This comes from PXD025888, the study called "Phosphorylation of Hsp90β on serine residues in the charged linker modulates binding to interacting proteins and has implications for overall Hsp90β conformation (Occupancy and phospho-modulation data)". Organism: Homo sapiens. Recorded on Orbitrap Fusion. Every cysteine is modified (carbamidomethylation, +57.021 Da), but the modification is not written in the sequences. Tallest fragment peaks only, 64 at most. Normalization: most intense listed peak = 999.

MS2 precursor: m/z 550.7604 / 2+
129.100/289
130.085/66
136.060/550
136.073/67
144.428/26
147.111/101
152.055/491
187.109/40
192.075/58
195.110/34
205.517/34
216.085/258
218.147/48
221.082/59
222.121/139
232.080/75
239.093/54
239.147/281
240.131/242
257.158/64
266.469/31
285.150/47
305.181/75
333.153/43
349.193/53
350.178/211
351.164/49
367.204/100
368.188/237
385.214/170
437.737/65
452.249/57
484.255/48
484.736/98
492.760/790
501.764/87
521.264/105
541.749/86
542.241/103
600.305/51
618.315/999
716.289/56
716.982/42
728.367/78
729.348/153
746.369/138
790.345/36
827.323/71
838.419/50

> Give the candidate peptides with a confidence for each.
QKQPS[+79.9663]FSAK
Estimated confidence: secure, 98%

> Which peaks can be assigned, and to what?
y6-H3PO4	618.315
y1-H2O	129.100
b2-H2O	239.147
b2-NH3	240.131
b3-NH3	368.188
b3	385.214
y7-H3PO4	746.369
y5-H3PO4	521.264
precursor-NH3++	542.241
y1	147.111
b3-H2O	367.204
precursor-H3PO4++	501.764
precursor-H2O++	541.749
y3	305.181
y7-NH3	827.323
y1-NH3	130.085
y8-H3PO4++	437.737
b2	257.158
y4	452.249
y6	716.289
y2	218.147

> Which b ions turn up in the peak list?
b2 and b3.

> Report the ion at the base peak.
m/z 618.315 is identified as y6-H3PO4, representing the last 6 residues (PSFSAK), charge 1+ after loss of phosphoric acid.

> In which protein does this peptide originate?
Securin (PTTG1, O95997), residues 83 to 91 (not unique: other genes encoding it, 2).